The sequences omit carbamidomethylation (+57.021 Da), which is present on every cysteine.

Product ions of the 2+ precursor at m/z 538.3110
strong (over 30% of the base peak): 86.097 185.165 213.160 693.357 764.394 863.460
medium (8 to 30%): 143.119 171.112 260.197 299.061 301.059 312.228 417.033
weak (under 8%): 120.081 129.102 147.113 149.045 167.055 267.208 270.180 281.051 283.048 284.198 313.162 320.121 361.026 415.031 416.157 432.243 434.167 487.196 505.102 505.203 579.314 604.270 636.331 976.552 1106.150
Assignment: VLVAGGFGDLK
Estimated probability: 0.99
PTMs: none
Elemental formula: C50H82N12O14
Calculated mass: 1074.6073 Da
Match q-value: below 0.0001
Protein match: Uncharacterized aminotransferase OR putativesoluble hydrogenase, small subunit (NVIE_011960, A0A060HFQ8)
Species: Nitrososphaera viennensis
Order not fixed by the main ion series: G8-D9
Matched peaks: {"y1": 147.11, "y2": 260.20, "y4": 432.24, "y5": 579.31, "y6": 636.33, "y7": 693.36, "y8": 764.39, "y9": 863.46, "y10": 976.55, "b2": 213.16, "b3": 312.23, "y1-H2O": 129.10, "a2": 185.17, "int. VA-CO": 143.12, "int. VA": 171.11, "int. LVA": 284.20, "immonium L/I": 86.10, "immonium F": 120.08}

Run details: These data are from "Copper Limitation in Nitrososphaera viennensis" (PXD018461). Sampled organism(s): Nitrososphaera viennensis EN76. Biomass filtered, bead-beating lysis, TRIzol protein extraction, methanol/acetone wash, in-solution Lys-C/trypsin digestion, desalting; 0.5 µg peptides on EASY-Spray C18, label-free DDA HCD on Q Exactive Plus. The sample: strain: EN76; material: cells; treatment: copper limitation (TETA chelator); time: 13 days; extract: TRIzol protein extract. Peptides were generated by digestion with trypsin. Mass spectrometer: Q Exactive Plus. Charge deconvolution was applied to those fragments whose charge was readable.